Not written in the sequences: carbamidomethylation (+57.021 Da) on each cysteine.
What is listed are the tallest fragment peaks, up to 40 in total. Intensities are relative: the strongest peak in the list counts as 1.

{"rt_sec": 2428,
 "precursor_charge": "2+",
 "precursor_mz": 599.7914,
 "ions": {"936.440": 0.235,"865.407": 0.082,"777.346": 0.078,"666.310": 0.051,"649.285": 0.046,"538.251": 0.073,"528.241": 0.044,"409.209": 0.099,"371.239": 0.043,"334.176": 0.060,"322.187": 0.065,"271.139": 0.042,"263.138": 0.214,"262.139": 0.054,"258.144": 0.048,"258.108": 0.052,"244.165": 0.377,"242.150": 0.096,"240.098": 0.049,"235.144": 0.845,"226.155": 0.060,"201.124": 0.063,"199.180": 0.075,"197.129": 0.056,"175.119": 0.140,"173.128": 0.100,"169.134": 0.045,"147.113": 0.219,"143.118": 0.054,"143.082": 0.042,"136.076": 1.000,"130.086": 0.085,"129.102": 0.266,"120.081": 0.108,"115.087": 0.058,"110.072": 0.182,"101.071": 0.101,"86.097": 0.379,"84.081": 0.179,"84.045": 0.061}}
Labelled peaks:
immonium E-18: 84.045
immonium K-17: 84.081
immonium Q: 101.071
internal AA-28: 115.087
immonium F: 120.081
y1-18: 129.102
y1-17: 130.086
immonium Y: 136.076
internal AA: 143.082
y1: 147.113
a2: 235.144
internal QE-18: 240.098
internal VAA: 242.150
internal QE: 258.108
y2: 262.139
b2: 263.138
internal AAQ: 271.139
b3: 334.176
y3: 409.209
y4: 538.251
y5-17: 649.285
y5: 666.310
y6-17: 777.346
y7: 865.407
y8: 936.440
Sequence: YVAAQQEFDK
Reliability: almost certain
Monoisotopic mass: 1197.5666 Da; Precursor mass error: +1.4 ppm; Observed mass: 1197.568 Da; Residues whose order the peaks leave open: Y1-V2, A4-Q5

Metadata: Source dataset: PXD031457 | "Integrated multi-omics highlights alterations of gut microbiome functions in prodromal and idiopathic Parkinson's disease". Experimental condition: organism: human gut metagenome; material: feces. Cleavage enzyme: trypsin. Instrument used: Q Exactive HF.